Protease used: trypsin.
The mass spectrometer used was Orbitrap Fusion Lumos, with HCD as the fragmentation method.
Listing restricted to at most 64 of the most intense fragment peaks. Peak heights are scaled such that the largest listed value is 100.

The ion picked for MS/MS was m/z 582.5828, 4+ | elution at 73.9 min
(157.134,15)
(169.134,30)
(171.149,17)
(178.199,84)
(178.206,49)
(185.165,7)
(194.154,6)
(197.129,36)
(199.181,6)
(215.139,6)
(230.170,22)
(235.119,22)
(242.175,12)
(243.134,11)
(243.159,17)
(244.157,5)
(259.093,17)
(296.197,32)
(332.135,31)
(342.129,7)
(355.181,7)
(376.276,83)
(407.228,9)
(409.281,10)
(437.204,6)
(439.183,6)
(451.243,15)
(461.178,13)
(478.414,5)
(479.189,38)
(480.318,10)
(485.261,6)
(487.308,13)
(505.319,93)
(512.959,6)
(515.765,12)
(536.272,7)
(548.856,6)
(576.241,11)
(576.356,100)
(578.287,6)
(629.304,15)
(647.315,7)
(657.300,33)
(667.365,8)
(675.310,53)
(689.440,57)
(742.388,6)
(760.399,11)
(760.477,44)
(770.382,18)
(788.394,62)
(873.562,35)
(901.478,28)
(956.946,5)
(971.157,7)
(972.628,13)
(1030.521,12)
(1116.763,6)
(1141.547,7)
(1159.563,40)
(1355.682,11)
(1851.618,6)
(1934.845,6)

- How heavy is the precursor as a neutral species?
  2326.302 Da, calculated as (m/z − 1.00728) × 4.

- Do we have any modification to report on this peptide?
  Yes. Reportable: a TMT 6/10/11-plex tag on K19.

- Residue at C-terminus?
  Lysine, written K.

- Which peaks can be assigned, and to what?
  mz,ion
169.134,internal PV-CO
197.129,internal PV
215.139,internal LE-CO
230.170,tag ion
235.119,b2
243.134,internal LE
244.157,y2-H2O^2
259.093,internal EE
296.197,internal PVV
332.135,b3-H2O
342.129,internal PDE
376.276,y1
409.281,internal PVVL
439.183,internal PDEP
451.243,b8^2
461.178,b4-H2O
479.189,b4
480.318,internal PVVLA
485.261,internal LLEE
487.308,y2-H2O
505.319,y2
515.765,b9^2
576.241,b5
576.356,y3
647.315,a6
657.300,b6-H2O
675.310,b6
689.440,y4
760.399,a7
760.477,y5
770.382,b7-H2O
788.394,b7
873.562,y6
901.478,b8
972.628,y7
1030.521,b9
1141.547,b10-H2O
1159.563,b10
1355.682,b12

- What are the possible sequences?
  HPDEPVLLEEPVVLALAEK(+229.16) (almost certain, 99%)

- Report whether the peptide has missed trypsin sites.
  None.